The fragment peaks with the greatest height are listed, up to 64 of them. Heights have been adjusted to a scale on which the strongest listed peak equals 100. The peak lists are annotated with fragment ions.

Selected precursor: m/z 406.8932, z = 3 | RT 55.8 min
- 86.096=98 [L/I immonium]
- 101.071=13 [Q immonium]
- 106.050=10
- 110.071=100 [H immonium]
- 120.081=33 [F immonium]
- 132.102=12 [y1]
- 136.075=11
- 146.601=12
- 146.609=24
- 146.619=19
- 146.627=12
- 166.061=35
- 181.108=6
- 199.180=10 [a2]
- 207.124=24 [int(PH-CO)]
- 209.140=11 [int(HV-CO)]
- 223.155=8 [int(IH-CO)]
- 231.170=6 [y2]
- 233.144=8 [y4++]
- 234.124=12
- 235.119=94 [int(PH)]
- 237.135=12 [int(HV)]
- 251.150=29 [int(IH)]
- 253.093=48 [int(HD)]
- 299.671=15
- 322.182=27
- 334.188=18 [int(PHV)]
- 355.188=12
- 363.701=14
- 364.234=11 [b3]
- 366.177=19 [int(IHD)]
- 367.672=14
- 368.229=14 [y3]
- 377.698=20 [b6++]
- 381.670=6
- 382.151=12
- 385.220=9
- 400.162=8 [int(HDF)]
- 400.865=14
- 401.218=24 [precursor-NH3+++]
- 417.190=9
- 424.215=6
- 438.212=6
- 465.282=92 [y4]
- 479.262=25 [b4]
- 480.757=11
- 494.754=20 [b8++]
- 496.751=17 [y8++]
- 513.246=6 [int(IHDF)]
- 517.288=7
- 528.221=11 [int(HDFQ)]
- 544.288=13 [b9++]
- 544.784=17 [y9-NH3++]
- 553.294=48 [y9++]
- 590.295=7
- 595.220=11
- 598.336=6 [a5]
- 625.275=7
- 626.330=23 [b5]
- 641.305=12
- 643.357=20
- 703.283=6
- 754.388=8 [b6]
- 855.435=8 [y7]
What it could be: {"IIHDFQPHVI": "99%"}
Modifications: none; Share of listed intensity explained: 71%; Protein's organism: Homo sapiens; Stretches of unproven order: none

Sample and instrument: Derived from Homo sapiens. The sample: run type: fraction series; strain: SK-N-MC expressing HLA-A*02:01; material: cells; health: Ewing sarcoma; treatment: interferon gamma; dose: 100 IU/mL; time: 24 h; extract: HLA class I peptides (bb7.2 immunoprecipitation); fraction: 1. Take into account that no protease digestion was applied to these peptides. Mass spectrometer Orbitrap Fusion, fragmentation HCD.